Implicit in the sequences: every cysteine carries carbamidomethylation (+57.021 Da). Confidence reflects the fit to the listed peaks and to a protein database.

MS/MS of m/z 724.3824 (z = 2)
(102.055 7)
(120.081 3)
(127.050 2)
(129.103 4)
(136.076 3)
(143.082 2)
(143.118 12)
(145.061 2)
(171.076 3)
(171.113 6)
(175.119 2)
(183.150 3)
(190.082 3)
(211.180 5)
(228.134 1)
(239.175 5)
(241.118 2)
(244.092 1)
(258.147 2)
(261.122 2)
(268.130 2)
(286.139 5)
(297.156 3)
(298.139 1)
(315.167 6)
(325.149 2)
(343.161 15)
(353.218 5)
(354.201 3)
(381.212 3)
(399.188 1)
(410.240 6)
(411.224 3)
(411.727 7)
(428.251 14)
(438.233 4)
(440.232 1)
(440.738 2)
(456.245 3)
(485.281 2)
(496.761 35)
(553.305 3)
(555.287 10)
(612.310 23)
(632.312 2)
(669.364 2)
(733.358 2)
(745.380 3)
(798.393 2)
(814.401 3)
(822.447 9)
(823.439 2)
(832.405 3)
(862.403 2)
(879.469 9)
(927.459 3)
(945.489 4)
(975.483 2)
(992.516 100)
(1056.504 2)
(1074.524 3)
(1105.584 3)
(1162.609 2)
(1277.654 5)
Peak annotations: 992.52 y8 | 496.76 y8(2+) | 553.31 y9(2+) | 343.16 b3 | 456.25 b4 | 129.10 y1-18 | 862.40 y7-17 | 975.48 y8-17 | 325.15 b3-18 | 438.23 b4-18 | 315.17 a3 | 428.25 a4 | 244.09 internal-NE | 102.06 imm. E
Leading candidate: VNEILDMEIMIK (low)
Precursor neutral mass: 1446.750 Da

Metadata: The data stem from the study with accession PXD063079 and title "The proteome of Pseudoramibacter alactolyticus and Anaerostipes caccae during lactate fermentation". Species listed for the study: Anaerostipes caccae and Pseudoramibacter alactolyticus. enzyme=trypsin. Instrument: Q Exactive (fragmentation by HCD).